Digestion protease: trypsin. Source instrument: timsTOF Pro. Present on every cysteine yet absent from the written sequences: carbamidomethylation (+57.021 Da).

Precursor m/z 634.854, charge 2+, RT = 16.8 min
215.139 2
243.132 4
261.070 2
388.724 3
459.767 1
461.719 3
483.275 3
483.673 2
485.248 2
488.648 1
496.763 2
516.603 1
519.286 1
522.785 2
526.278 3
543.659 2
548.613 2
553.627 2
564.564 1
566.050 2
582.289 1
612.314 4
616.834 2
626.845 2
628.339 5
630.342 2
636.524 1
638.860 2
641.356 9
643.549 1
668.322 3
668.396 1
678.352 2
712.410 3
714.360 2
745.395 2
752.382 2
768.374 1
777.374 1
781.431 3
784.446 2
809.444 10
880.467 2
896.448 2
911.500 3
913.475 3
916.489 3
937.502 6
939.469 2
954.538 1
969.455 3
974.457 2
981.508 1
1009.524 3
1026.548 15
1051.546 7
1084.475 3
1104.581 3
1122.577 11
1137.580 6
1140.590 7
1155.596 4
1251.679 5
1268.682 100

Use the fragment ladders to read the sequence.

Since the precursor at m/z 634.854 has charge 2+, its neutral mass is 1267.693 Da.

From the C-terminus, the y series, with water plus one proton (19.018) as its origin:
y(n) 628.339: +609.321 = an unresolved gap
y(n) 784.446: +156.107 = R
y(n) 913.475: +129.029 = E
y(n) 1026.548: +113.073 = L/I
y(n) 1155.596: +129.048 = E
Whole peptide (MH+) minus the last y ion: 113.10 = L/I

With a proton (1.007) as the starting point, the b ladder from the N-terminus reads:
b2 243.132: +242.125 = maybe E + L/I, or K + N; order not shown
b(n) 641.356: +398.224 = an unresolved gap
b(n) 809.444: +168.088 = maybe A + P; order not shown
b(n) 937.502: +128.058 = Q
b(n) 1051.546: +114.044 = N
b(n) 1122.577: +71.031 = A
Spacing between the final b ion and MH+ minus water: 128.11 = K

Combined: LELER[168.088 Da]QNAK. These steps give only the mass of each gap. I and L are not distinguished.

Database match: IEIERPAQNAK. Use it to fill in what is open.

PA accounts for the 168.088 gap (calc. 168.090).
The whole peptide comes to 1267.688 Da, against 1267.693 measured.

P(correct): 0.99
Fragment matches: 215.139 a2, 243.132 b2, 526.278 b9^2, 628.339 y6, 641.356 b5, 784.446 y7, 809.444 b7, 896.448 y8-17, 913.475 y8, 937.502 b8, 1009.524 y9-17, 1026.548 y9, 1051.546 b9, 1104.581 b10-18, 1122.577 b10, 1137.580 y10-18, 1155.596 y10, 1268.682 precursor